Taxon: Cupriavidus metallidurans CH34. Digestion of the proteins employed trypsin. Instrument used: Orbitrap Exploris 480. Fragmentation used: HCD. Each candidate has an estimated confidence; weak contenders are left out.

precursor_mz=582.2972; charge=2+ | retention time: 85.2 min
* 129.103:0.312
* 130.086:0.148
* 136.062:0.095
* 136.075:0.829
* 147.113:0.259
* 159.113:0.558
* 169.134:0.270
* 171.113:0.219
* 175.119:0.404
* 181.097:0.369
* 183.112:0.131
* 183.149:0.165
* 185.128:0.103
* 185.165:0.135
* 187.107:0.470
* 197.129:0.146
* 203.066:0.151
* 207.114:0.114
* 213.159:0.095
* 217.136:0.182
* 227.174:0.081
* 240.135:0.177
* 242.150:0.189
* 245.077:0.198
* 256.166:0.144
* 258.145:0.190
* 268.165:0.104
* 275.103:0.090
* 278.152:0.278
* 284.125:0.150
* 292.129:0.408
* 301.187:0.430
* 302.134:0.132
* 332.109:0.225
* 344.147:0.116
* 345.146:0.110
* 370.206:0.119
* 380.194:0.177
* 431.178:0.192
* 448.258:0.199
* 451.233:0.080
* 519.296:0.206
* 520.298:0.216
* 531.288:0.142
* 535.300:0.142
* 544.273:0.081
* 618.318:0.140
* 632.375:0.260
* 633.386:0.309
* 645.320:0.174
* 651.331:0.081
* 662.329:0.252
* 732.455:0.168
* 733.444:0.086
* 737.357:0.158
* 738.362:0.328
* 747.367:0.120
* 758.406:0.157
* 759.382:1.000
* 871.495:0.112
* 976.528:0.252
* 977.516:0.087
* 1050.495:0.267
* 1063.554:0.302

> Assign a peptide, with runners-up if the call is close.
  IGSFPMGLADR (0.99)

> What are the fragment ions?
* 175.12 = y1
* 531.29 = y5
* 662.33 = y6
* 759.38 = y7
* 380.19 = y7++
* 1050.50 = y10
* 171.11 = b2
* 258.15 = b3
* 240.14 = b3-H2O
* 242.15 = int. GLA
* 292.13 = int. GSF

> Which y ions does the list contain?
y1, y5, y6, y7 and y10.